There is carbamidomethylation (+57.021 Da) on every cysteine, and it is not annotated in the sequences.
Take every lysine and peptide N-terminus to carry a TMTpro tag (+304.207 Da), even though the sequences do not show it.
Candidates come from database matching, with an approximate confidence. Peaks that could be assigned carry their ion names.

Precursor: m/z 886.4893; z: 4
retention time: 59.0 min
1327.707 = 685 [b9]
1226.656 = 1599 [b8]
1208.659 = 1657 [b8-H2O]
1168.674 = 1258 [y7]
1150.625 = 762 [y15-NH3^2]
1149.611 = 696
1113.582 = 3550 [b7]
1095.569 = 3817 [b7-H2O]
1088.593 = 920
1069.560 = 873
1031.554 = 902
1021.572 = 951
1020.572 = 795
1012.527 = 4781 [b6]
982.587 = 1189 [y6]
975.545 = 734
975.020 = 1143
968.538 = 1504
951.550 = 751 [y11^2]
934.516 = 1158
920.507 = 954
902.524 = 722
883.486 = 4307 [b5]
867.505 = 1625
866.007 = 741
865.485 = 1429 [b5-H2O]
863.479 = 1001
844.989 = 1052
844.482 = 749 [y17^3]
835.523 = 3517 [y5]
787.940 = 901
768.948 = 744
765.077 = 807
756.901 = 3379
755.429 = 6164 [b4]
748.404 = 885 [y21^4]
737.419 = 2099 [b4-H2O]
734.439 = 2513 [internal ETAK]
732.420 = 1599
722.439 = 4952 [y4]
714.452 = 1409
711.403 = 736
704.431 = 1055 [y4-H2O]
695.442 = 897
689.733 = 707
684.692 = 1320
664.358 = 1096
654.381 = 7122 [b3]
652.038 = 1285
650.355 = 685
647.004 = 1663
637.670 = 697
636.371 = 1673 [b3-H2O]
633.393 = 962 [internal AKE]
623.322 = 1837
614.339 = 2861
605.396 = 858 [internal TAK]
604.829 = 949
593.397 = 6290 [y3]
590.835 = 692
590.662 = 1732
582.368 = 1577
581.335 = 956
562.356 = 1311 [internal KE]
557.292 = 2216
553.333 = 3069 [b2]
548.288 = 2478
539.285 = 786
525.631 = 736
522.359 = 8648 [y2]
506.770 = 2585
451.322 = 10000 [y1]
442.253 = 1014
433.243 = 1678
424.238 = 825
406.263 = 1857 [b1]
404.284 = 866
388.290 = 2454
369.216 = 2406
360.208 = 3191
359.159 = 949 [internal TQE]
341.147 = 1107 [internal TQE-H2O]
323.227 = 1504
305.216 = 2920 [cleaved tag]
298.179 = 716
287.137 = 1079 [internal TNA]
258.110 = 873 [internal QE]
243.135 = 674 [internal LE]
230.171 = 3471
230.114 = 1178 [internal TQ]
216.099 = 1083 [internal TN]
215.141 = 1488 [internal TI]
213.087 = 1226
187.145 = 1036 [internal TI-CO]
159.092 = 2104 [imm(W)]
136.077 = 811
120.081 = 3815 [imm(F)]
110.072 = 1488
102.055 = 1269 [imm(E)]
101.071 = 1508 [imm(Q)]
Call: TFTTQETITNAETAKEWFLEAAK
Match confidence: 0.99
Calculated mass: 3541.9126 Da | Error: +4.4 ppm | Explained intensity: 60% | Bonds covered: 17 of 22 | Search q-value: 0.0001 | Precursor neutral mass: 3541.928 Da

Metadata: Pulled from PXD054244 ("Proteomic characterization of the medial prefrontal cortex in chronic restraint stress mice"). The specimen is from Mus musculus. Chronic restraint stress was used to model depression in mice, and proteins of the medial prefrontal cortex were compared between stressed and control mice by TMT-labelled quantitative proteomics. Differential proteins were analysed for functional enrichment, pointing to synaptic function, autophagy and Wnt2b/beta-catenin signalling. The proteins were cleaved with trypsin. Which instrument? Orbitrap Fusion Lumos.